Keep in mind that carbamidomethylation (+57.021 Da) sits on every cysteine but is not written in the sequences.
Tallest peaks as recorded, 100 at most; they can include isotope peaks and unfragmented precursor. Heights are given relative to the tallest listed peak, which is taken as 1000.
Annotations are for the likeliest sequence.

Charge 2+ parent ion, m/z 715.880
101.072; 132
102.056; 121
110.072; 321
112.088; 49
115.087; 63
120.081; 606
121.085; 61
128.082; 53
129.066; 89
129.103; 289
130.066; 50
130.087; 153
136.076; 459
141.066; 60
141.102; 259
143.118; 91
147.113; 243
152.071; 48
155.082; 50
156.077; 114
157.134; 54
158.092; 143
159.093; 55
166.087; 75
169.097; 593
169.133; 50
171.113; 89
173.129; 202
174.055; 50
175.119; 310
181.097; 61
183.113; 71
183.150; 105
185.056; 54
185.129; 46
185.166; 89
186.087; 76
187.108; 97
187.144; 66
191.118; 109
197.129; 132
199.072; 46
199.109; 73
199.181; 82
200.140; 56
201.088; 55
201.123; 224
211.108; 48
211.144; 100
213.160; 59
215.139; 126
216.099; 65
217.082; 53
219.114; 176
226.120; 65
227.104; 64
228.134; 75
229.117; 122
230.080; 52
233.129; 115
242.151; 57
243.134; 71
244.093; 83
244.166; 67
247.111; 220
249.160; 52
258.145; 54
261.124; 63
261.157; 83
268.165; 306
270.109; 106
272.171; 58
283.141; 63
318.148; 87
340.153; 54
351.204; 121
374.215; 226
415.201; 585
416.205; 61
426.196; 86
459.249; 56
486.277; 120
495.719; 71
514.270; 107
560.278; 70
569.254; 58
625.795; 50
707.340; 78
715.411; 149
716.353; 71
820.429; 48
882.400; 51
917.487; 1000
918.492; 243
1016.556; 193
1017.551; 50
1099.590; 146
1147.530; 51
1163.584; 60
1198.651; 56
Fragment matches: y1 +R = 175.119, y3 +QA = 374.215, y5 +AD = 560.278, y6 +F = 707.340, y7 +L = 820.429, y8 +P = 917.487, y8(2+) = 459.249, y9 +V = 1016.556, y10 +M[Oxidation] = 1163.584, b2 +PA = 169.097, b3 +V = 268.165, b4 +M[Oxidation] = 415.201, b5 +V = 514.270, y1-17 = 158.092, y10-64 = 1099.590, b4-64 = 351.204, a2 = 141.102, a5 = 486.277, int(AVM[Oxidation]) = 318.148, Q immonium = 101.072, R-17 immonium = 112.088, F immonium = 120.081, F immonium iso1 = 121.085, b4 iso1 = 416.205, y8 iso1 = 918.492, y9 iso1 = 1017.551
Call: PAVM[Oxidation]VPLFADQAR
ID confidence: confident
Other possibilities: nothing close
Mods: oxidation on M4 | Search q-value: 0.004 | Measured neutral mass: 1429.745 Da

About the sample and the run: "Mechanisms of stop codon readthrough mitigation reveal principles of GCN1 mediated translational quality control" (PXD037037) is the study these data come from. Species listed for the study: Caenorhabditis elegans and Homo sapiens. The digestion used trypsin. Run on Q Exactive HF, fragmented with HCD.